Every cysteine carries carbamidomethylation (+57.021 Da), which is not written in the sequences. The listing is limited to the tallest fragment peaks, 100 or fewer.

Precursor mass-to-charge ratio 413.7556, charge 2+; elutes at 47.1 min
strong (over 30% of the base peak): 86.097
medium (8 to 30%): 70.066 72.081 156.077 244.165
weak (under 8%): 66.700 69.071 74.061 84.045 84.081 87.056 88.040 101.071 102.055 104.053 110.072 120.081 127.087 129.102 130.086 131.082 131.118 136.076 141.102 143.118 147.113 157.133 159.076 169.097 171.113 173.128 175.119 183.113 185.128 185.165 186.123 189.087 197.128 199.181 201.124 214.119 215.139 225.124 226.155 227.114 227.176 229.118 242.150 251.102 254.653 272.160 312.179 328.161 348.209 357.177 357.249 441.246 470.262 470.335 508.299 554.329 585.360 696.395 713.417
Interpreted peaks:
y1 +K	147.113
y2 +P	244.165
y3 +L	357.249
y4 +L	470.335
y5 +D	585.360
y6 +Q	713.417
b2 +IQ	242.150
b3 +D	357.177
b4 +L	470.262
y1-H2O	129.102
y1-NH3	130.086
y2-H2O	226.155
y6-NH3	696.395
y6-H2O^2+	348.209
b2-NH3	225.124
int(LL-CO)	199.181
int(DL-CO)	201.124
int(LL)	227.176
int(DL)	229.118
Imm-P	70.066
Imm-Q-NH3	84.045
Imm-K-NH3	84.081
Imm-L/I	86.097
Imm-D	88.040
Imm-Q	101.071
Assignment: IQDLLPK (very high, 99%)
Modified residues: none
Monoisotopic mass: 825.4960 Da
Error: +0.8 ppm
Cleavages seen: 6 of 6
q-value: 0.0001
Taxon: Giardia intestinalis
Order taken from the database: none

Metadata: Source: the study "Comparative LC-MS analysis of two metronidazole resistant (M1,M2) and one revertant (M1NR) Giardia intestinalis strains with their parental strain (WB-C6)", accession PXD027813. The analysed material came from Giardia lamblia ATCC 50803. Sample conditions: material: trophozoite cells; medium: TYI-S-33; strain: WB-C6; genotype: parental, metronidazole sensitive. Proteins were digested with trypsin. The instrument in this experiment was Q Exactive Plus; ions were fragmented by HCD.